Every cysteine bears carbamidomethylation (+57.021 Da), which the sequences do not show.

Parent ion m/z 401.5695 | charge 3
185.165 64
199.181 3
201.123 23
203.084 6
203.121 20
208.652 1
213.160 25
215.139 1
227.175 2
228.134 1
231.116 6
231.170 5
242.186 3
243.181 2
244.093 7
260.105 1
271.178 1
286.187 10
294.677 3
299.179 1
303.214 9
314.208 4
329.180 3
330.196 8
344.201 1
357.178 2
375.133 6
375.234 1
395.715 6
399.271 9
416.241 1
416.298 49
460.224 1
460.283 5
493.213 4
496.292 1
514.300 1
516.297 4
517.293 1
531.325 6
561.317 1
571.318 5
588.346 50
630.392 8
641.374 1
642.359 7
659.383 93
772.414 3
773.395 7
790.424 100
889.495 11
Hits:
1. SILVMAGDLKR, probability 99%
Molecular formula: C52H95N15O15S; Calculated mass: 1201.6853 Da; Mass error: +1.2 ppm; Bonds covered: 8 of 10; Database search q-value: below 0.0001; Source protein: Dynein heavy chain (LMXM_28_2880, E9B0B0); Residues: 1680-1690; Organism: Leishmania mexicana
Peaks accounted for: y(2) +KR at 303.21, y(3) +L at 416.30, y(3)++ at 208.65, y(4) +D at 531.33, y(5) +G at 588.35, y(5)++ at 294.68, y(6) +A at 659.38, y(6)++ at 330.20, y(7) +M at 790.42, y(7)++ at 395.72, y(8) +V at 889.50, b(2) +SI at 201.12, b(3) +L at 314.21, y(2)-NH3 at 286.19, y(3)-NH3 at 399.27, y(4)-NH3 at 514.30, y(5)-NH3 at 571.32, y(6)-H2O at 641.37, y(6)-NH3 at 642.36, y(7)-H2O at 772.41, y(7)-NH3 at 773.40, int. LV-CO at 185.17, int. IL-CO at 199.18, int. MA at 203.08, int. VM-CO at 203.12, int. LV at 213.16, int. IL at 227.18, int. VM at 231.12, int. LK at 242.19, int. AGD at 244.09, int. MAG at 260.11, int. LVM at 344.20, int. AGDL at 357.18, int. MAGD at 375.13

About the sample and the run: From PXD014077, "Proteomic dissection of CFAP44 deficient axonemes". Sample origin: Leishmania mexicana MHOM/GT/2001/U1103. The sample: strain: MHOM/GT/2001/U1103 Cas9 T7; material: flagellar skeletons (axonemes) of promastigotes; genotype: parental (Cas9 T7); extract: detergent- and salt-insoluble flagellar skeleton fraction. Proteolysis was carried out with trypsin. Instrument = Q Exactive; fragmentation = HCD.